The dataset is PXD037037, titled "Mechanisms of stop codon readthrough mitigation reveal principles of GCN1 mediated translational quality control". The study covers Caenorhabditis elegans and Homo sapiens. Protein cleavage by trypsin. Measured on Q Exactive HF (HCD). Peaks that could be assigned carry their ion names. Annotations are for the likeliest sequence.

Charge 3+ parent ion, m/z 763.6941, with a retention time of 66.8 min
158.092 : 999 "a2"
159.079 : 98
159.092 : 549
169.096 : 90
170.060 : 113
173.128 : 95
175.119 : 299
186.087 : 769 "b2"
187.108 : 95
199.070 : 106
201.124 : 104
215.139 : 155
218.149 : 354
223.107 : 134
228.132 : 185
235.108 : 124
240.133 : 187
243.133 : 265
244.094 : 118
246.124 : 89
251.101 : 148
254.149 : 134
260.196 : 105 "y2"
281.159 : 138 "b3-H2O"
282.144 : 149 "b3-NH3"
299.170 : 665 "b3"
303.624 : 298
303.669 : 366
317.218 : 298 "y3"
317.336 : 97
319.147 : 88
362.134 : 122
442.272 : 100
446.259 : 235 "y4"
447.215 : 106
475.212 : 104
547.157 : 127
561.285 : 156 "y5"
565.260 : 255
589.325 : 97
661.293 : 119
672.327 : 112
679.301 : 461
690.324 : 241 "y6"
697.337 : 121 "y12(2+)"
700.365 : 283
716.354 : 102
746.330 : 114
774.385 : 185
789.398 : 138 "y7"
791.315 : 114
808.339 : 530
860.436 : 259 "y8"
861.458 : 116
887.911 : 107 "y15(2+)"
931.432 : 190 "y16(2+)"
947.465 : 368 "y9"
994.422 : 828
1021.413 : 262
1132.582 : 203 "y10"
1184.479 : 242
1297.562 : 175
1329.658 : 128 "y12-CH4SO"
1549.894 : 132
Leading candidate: NALESYAFNM(+15.99)K(+57.02)SAVEDEGLK, 90%
Precursor error: -1.1 ppm
Matched intensity: 37%
Backbone bonds with an ion: 14 of 19
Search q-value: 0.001
From protein: Heat shock 70 kDa protein 1A (HSPA1A, P0DMV8)
Protein's organism: Homo sapiens
Observed mass: 2288.060 Da
Order not fixed by the main ion series: N1-A2, Y6-F8, N9-M10, L19-K20